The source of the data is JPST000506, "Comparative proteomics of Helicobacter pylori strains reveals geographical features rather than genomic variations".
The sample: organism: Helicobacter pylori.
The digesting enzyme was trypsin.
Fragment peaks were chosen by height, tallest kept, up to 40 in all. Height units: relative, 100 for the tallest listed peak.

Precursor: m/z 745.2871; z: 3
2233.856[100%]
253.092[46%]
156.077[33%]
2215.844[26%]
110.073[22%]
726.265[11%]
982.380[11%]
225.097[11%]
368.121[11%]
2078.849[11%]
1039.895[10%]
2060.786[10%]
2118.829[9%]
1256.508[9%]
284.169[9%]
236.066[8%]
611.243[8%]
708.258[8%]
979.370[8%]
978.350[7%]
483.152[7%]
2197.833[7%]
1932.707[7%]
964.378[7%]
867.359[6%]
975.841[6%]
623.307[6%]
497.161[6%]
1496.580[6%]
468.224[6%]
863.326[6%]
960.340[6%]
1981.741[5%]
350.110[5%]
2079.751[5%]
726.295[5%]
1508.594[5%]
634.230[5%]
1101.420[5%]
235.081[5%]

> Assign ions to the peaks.
mz,ion
156.077,y1
284.169,y2
867.359,y7
982.380,y8
1256.508,y10
1508.594,y12
1981.741,y16
2118.829,y17
253.092,b2
368.121,b3
483.152,b4
611.243,b5
726.265,b6
863.326,b7
978.350,b8
975.841,b16^2
1039.895,b17^2
468.224,y4-H2O
964.378,y8-H2O
1101.420,y9-H2O
235.081,b2-H2O
350.110,b3-H2O
708.258,b6-H2O
960.340,b8-H2O
1932.707,b16-H2O
2060.786,b17-H2O
225.097,a2
2233.856,parent
497.161,int(HDED)
110.073,imm H

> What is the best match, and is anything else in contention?
DHDDKDHDHHDEDHSDKH, 99%

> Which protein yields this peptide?
Zinc ABC transporter substrate-binding protein (BB468_07575, A0AB36S1Z1, Helicobacter pylori), residues 139 to 156 (shared; other genes: 11).

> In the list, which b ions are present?
b2, b3, b4, b5, b6, b7, b8, b16 and b17.

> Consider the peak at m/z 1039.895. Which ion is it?
m/z 1039.895 corresponds to b17^2, i.e. the first 17 residues (DHDDKDHDHHDEDHSDK), charge 2+.

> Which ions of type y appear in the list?
y1, y2, y7, y8, y10, y12, y16 and y17.